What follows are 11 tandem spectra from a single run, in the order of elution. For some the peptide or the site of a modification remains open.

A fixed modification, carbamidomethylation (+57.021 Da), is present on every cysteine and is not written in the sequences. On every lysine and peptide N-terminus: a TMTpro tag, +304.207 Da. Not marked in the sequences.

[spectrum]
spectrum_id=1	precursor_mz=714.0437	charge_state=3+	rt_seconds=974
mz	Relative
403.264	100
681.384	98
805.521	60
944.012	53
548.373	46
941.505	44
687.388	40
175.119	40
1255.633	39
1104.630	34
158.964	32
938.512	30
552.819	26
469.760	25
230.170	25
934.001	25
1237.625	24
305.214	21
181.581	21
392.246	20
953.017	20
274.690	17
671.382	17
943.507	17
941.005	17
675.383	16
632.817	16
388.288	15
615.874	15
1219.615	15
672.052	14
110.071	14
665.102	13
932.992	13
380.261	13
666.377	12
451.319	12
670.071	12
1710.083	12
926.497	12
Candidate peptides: {"SPHRSS(+79.97)PSDTRPK": "fairly confident"}
What each peak is: 451.319 = y1 +K, 548.373 = y2 +P, 274.690 = y2^2, 805.521 = y4 +TR, 403.264 = y4^2, 1104.630 = y7 +PSD, 552.819 = y7^2, 392.246 = b1 +S, 938.512 = b6-H3PO4, 469.760 = b6-H3PO4^2, 1237.625 = b9-H3PO4, 681.384 = parent-H3PO4^3, 110.071 = immonium H, 305.214 = intact tag

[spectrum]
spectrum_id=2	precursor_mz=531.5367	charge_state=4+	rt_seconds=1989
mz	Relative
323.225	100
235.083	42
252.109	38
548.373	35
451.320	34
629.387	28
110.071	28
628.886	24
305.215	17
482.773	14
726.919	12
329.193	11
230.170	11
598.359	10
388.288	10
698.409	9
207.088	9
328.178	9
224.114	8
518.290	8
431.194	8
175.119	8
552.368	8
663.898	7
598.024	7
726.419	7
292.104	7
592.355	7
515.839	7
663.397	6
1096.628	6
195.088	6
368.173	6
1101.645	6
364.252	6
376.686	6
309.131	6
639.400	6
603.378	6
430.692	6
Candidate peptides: {"NHGSS(+79.97)PEQVVRPK": "fairly confident"}
What each peak is: 451.320 = y1 +K, 548.373 = y2 +P, 515.839 = y6^2, 628.886 = y8^2 +PE, 663.397 = y9-H3PO4^2, 110.071 = immonium H, 305.215 = intact tag, 629.387 = y8^2 13C, 663.898 = y9-H3PO4^2 13C

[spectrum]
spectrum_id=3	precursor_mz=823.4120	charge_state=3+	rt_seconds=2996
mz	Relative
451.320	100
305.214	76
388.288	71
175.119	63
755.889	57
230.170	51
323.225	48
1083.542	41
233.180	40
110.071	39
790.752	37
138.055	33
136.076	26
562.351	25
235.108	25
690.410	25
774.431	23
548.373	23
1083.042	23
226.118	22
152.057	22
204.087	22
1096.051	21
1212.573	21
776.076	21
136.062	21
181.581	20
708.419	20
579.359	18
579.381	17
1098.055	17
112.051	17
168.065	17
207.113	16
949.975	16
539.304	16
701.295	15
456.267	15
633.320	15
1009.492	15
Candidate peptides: {"QGSITS(+79.97)PQANEQSVTPQRR": "tentative"}
What each peak is: 175.119 = y1 +R, 755.889 = y13^2, 690.410 = b4, 539.304 = y4-NH3, 1083.542 = y9-NH3, 1009.492 = y18-H2O^2, 774.431 = b5-NH3, 790.752 = parent-H3PO4^3, 305.214 = intact tag

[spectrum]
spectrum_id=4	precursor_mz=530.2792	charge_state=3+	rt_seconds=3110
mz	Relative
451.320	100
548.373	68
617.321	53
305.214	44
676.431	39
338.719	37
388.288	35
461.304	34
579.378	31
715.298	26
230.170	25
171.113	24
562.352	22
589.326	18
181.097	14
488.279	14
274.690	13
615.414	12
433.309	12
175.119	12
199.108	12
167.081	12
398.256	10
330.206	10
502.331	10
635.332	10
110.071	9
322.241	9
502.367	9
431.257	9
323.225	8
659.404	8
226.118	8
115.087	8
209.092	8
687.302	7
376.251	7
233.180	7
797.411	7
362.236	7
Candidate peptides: {"GS(+79.97)GEPTPQK": "confident"}
What each peak is: 451.320 = y1 +K, 579.378 = y2 +Q, 676.431 = y3 +P, 338.719 = y3^2, 362.236 = b1 +G, 715.298 = b4 +S(+79.97)GE, 433.309 = y1-H2O, 562.352 = y2-NH3, 659.404 = y3-NH3, 330.206 = y3-NH3^2, 431.257 = b2-H3PO4, 488.279 = b3-H3PO4, 617.321 = b4-H3PO4, 687.302 = a4, 171.113 = internal-PT-CO, 181.097 = internal-PT-H2O, 199.108 = internal-PT, 226.118 = internal-PQ, 305.214 = intact tag

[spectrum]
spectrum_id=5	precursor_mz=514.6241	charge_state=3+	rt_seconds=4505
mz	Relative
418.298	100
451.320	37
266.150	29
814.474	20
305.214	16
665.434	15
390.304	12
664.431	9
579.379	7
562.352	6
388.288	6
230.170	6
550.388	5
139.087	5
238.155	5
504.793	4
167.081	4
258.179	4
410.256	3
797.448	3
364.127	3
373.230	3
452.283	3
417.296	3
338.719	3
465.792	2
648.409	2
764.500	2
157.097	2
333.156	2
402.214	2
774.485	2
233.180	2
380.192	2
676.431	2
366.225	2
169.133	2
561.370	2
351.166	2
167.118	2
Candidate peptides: {"LPPSS(+79.97)PQK": "fairly confident"}
What each peak is: 451.320 = y1 +K, 579.379 = y2 +Q, 676.431 = y3 +P, 338.719 = y3^2, 418.298 = b1 +L, 561.370 = y2-H2O, 562.352 = y2-NH3, 373.230 = y4-H3PO4^2, 390.304 = a1, 305.214 = intact tag

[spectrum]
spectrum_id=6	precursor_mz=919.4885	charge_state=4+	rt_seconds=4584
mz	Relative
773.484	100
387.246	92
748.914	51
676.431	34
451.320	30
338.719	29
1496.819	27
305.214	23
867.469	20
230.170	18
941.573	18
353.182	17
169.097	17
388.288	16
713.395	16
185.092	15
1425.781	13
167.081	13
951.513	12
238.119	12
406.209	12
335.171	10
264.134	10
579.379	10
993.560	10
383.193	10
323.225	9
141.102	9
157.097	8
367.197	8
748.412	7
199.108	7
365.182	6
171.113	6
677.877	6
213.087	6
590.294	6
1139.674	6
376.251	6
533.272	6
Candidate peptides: {"ASNEKESAAPAS(+79.97)PAPSPAPSPTPAPPQK": "fairly confident"}
What each peak is: 451.320 = y1 +K, 579.379 = y2 +Q, 676.431 = y3 +P, 338.719 = y3^2, 773.484 = y4 +P, 387.246 = y4^2, 941.573 = y6 +PA, 1139.674 = y8 +PT, 376.251 = b1 +A, 677.877 = b7^2, 1425.781 = b8 +A, 713.395 = b8^2, 1496.819 = b9 +A, 748.914 = b9^2, 867.469 = b12-H3PO4^2, 951.513 = b14-H3PO4^2, 141.102 = internal-AP-CO, 157.097 = internal-PS-CO, 167.081 = internal-PS-H2O, 169.097 = internal-AP, 171.113 = internal-PT-CO, 185.092 = internal-PS, 199.108 = internal-PT, 353.182 = internal-PAPS, 367.197 = internal-PTPA, 383.193 = internal-PSPT, 305.214 = intact tag

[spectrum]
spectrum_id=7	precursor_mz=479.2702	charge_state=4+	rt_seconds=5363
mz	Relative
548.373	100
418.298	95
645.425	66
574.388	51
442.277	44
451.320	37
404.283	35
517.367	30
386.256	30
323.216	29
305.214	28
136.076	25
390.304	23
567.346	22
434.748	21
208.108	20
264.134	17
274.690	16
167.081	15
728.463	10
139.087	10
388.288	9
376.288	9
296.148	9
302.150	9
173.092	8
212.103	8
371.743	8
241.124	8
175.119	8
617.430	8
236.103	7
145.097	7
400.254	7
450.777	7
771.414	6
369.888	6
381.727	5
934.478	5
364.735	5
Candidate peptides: {"LVGAT(+79.97)ATSSPPPK": "confident"}
What each peak is: 451.320 = y1 +K, 548.373 = y2 +P, 274.690 = y2^2, 323.216 = y3^2 +P, 371.743 = y4^2 +P, 418.298 = b1 +L, 517.367 = b2 +V, 574.388 = b3 +G, 645.425 = b4 +A, 728.463 = b5-H3PO4, 390.304 = a1, 617.430 = a4, 145.097 = internal-AT-CO, 173.092 = internal-AT, 305.214 = intact tag

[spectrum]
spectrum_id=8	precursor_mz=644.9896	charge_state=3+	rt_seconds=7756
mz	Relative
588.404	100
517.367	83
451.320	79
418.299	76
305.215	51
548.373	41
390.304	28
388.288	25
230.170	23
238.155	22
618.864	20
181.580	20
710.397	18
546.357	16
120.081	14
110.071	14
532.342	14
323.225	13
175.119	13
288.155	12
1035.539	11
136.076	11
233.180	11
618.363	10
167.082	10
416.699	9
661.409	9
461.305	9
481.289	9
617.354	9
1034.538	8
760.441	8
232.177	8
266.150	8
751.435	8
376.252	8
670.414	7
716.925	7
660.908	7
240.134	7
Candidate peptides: {"IVAPPGGRS(+79.97)NITS(+79.97)LS": "tentative", "IVAPPGGRS(+79.97)NIT(+79.97)SLS": "doubtful"}
What each peak is for the first candidate: 418.299 = b1 +I, 517.367 = b2 +V, 588.404 = b3 +A, 288.155 = y3-H3PO4, 618.363 = b10-H3PO4^2, 390.304 = a1, 266.150 = internal-APP, 305.215 = intact tag

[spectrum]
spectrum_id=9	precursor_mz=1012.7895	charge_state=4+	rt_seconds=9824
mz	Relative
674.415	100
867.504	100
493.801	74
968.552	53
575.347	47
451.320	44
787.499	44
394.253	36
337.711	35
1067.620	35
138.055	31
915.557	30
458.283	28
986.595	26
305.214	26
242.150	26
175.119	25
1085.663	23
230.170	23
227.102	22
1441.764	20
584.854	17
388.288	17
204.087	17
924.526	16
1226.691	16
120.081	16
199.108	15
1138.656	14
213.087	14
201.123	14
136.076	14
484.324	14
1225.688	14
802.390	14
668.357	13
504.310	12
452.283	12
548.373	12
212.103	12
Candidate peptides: {"AQAVLQAVT(+79.97)AVQTANTPLSGTTVSESAVTPAQSPVLR": "doubtful", "AQAVLQAVTAVQTANT(+79.97)PLSGTTVSESAVTPAQSPVLR": "doubtful", "AQAVLQAVTAVQTANTPLS(+79.97)GTTVSESAVTPAQSPVLR": "doubtful", "AQAVLQAVTAVQTANTPLSGTT(+79.97)VSESAVTPAQSPVLR": "doubtful"}
What each peak is for the first candidate: 175.119 = y1 +R, 484.324 = y4 +PVL, 867.504 = y8, 968.552 = y9 +T, 1067.620 = y10 +V, 1138.656 = y11 +A, 1225.688 = y12 +S, 1441.764 = y14 +SE, 504.310 = b2 +AQ, 575.347 = b3 +A, 674.415 = b4 +V, 787.499 = b5 +L, 915.557 = b6 +Q, 986.595 = b7 +A, 1085.663 = b8 +V, 199.108 = internal-TP, 201.123 = internal-LS, 242.150 = internal-LQ, 305.214 = intact tag, 1226.691 = y12 13C

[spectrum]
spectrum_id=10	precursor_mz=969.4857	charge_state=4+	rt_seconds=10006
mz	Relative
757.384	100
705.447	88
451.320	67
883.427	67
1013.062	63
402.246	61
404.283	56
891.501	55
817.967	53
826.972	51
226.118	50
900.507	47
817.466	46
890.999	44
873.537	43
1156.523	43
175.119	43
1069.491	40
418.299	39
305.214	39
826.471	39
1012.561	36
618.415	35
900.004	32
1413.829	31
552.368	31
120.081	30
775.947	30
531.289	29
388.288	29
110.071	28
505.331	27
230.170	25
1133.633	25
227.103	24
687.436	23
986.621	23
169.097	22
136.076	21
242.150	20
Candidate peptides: {"LSLSPALQDALHTFPQLQVEQSGEGS(+79.97)PEEGAVR": "confident"}
What each peak is: 175.119 = y1 +R, 402.246 = y4 +GAV, 531.289 = y5 +E, 757.384 = y7 +PE, 418.299 = b1 +L, 505.331 = b2 +S, 618.415 = b3 +L, 705.447 = b4 +S, 873.537 = b6 +PA, 986.621 = b7 +L, 1413.829 = b11, 775.947 = b12^2 +H, 826.471 = b13^2 +T, 900.004 = b14^2 +F, 1012.561 = b16^2 +PQ, 883.427 = y9-H3PO4, 1069.491 = y11-H3PO4, 1156.523 = y12-H3PO4, 687.436 = b4-H2O, 817.466 = b13-H2O^2, 890.999 = b14-H2O^2, 169.097 = internal-PA, 226.118 = internal-PQ, 227.103 = internal-PE, 242.150 = internal-LQ, 110.071 = immonium H, 120.081 = immonium F, 305.214 = intact tag, 817.967 = b13-H2O^2 13C, 826.972 = b13^2 13C, 891.501 = b14-H2O^2 13C, 900.507 = b14^2 13C, 1013.062 = b16^2 13C

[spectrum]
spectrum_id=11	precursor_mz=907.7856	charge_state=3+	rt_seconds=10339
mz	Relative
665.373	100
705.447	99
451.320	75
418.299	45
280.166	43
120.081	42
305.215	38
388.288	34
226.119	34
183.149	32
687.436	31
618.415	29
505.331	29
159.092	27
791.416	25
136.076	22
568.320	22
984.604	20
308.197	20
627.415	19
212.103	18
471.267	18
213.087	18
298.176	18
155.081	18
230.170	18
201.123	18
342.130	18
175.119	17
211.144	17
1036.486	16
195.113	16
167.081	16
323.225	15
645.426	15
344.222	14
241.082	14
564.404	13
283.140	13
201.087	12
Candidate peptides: {"LSLSPISLAESWEDGS(+79.97)PPPQAR": "fairly confident"}
What each peak is: 175.119 = y1 +R, 471.267 = y4 +PQA, 568.320 = y5 +P, 665.373 = y6 +P, 418.299 = b1 +L, 505.331 = b2 +S, 618.415 = b3 +L, 705.447 = b4 +S, 791.416 = y8-H3PO4, 687.436 = b4-H2O, 984.604 = b7-H2O, 183.149 = internal-PI-CO, 195.113 = internal-PP, 201.087 = internal-AE, 201.123 = internal-SL, 211.144 = internal-PI, 226.119 = internal-PQ, 280.166 = internal-LSP-H2O, 298.176 = internal-LSP, 159.092 = immonium W, 305.215 = intact tag

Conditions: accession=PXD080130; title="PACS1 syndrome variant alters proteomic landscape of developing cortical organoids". Source species: Homo sapiens. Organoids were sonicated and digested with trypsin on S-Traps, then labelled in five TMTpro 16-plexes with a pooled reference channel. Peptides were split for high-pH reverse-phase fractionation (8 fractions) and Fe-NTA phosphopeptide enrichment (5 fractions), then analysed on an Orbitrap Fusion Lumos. Experimental condition: material: cortical organoids. Digest: trypsin. Fragmentation was carried out by HCD, with Orbitrap Fusion Lumos as the instrument.